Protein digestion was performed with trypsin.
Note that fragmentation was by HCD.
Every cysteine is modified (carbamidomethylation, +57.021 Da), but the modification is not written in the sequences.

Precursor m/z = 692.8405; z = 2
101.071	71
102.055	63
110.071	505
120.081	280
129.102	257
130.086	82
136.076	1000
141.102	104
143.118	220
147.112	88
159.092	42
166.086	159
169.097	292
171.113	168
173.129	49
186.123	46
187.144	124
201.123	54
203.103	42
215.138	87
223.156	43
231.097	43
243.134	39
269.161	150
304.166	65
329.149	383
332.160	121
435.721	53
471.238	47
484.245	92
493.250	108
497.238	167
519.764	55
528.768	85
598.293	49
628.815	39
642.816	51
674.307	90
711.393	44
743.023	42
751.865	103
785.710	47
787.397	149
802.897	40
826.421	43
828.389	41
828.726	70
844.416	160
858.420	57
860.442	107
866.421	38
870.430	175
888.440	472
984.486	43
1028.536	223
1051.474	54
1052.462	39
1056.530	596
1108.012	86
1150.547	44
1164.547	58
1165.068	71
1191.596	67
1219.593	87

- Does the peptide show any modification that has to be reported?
  No, nothing to report.

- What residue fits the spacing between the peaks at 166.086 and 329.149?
  The residue matching the gap of 163.063 is tyrosine (Y), residue mass 163.063.

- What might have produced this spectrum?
  TEGRTELTPAYF (99%)

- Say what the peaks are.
  102.055 Imm-E, 120.081 Imm-F, 136.076 Imm-Y, 141.102 internal-PA-CO, 166.086 y1, 169.097 internal-PA, 187.144 internal-LT-CO, 203.103 a2, 215.138 internal-LT, 231.097 b2, 243.134 internal-EL, 329.149 y2, 332.160 internal-PAY, 435.721 b8-H2O++, 484.245 b9-H2O++, 493.250 b9++, 497.238 y4, 519.764 b10-H2O++, 528.768 b10++, 674.307 b6, 787.397 b7, 860.442 a8, 870.430 b8-H2O, 888.440 b8, 1028.536 a10, 1056.530 b10, 1191.596 a11, 1219.593 b11

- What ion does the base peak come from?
  m/z 136.076 = Imm-Y; the immonium ion of tyrosine.

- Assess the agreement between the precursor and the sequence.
  The computed m/z is 692.8408; the error is therefore -0.4 ppm.

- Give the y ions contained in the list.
  y1, y2 and y4.